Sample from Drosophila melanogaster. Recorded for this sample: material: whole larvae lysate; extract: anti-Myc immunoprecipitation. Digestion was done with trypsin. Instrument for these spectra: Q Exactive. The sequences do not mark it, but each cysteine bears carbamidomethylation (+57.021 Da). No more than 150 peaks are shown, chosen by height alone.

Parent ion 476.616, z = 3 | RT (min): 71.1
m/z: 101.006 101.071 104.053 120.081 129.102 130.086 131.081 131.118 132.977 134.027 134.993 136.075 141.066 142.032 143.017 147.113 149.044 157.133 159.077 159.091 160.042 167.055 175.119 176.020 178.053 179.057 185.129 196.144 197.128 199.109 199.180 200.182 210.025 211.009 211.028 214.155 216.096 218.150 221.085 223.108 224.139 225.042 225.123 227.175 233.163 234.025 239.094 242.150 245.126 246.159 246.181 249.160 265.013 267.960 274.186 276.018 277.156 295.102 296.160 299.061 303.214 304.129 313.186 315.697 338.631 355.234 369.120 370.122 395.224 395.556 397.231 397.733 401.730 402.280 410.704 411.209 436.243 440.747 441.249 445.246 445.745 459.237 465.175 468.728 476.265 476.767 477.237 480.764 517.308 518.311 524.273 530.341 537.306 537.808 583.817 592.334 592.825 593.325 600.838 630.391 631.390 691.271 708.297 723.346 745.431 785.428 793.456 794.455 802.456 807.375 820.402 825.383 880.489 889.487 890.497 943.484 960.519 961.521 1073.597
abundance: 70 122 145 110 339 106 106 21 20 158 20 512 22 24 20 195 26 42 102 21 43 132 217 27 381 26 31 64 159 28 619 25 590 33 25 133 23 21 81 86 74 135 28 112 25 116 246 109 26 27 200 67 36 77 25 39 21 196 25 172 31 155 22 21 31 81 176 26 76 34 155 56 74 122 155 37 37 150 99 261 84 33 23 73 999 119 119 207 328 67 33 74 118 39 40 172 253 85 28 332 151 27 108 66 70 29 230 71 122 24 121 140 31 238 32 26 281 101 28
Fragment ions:
  175.119 y(1)
  303.214 y(2)
  530.341 y(4)
  745.431 y(6)
  802.456 y(7)
  401.730 y(7)++
  889.487 y(8)
  445.246 y(8)++
  960.519 y(9)
  480.764 y(9)++
  1073.597 y(10)
  537.306 y(10)++
  227.175 b(2)
  355.234 b(3)
  785.428 y(7)-NH3
  436.243 y(8)-H2O++
  592.334 y(11)-H2O++
  592.825 y(11)-NH3++
  880.489 b(9)-H2O
  199.180 a(2)
  216.096 internal ASG
  313.186 internal QLA
  101.071 imm. Q
  200.182 a(2) 13C
  445.745 y(8)++ 13C
  537.808 y(10)++ 13C
  593.325 y(11)-NH3++ 13C
  890.497 y(8) 13C
  961.521 y(9) 13C
Candidates, best first:
* LIQLASGNTNLKR	confident, 99%
Modified residues: none